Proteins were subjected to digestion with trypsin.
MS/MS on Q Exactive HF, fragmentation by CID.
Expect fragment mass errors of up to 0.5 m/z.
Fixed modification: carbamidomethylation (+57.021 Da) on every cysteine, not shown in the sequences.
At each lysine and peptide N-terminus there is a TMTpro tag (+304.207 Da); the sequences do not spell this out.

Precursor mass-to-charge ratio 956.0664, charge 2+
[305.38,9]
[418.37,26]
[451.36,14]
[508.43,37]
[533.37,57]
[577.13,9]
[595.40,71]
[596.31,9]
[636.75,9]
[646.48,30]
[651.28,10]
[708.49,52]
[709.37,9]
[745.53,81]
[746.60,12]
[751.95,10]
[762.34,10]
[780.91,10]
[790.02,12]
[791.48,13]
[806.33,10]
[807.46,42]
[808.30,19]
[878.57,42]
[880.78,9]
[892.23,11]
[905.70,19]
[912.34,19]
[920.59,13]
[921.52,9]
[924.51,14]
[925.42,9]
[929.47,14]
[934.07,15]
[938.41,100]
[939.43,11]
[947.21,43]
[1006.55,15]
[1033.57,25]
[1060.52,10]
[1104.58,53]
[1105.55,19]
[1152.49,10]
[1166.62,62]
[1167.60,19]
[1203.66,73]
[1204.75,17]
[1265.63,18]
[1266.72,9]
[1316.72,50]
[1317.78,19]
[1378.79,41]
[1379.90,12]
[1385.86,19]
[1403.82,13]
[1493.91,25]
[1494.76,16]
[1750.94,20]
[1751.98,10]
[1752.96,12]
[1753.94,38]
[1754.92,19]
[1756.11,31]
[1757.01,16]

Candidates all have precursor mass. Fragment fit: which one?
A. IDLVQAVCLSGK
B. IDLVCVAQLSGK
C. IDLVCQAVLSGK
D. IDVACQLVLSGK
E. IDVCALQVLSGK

IDLVCQAVLSGK (C).

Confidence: near certain
Annotation: 745.53 b(4), 1203.66 b(8), 595.40 y(3), 1166.62 y(8), 533.37 b(2), 1104.58 b(7), 708.49 y(4), 1316.72 b(9), 947.21 precursor-H2O 2+, 878.57 y(6), 807.46 y(5), 1378.79 y(10), 508.43 y(2), 646.48 b(3), 418.37 b(1), 1493.91 y(11), 1033.57 b(6), 1317.78 b(9) iso1, 808.30 y(5) iso1, 1105.55 b(7) iso1, 1385.86 b(10)-H2O, 1167.60 y(8) iso1, 1265.63 y(9), 1204.75 b(8) iso1, 1494.76 y(11) iso1, 1006.55 y(7), 451.36 y(1), 1403.82 b(10), 1379.90 y(10) iso1, 746.60 b(4) iso1, 709.37 y(4) iso1, 1266.72 y(9) iso1, 596.31 y(3) iso1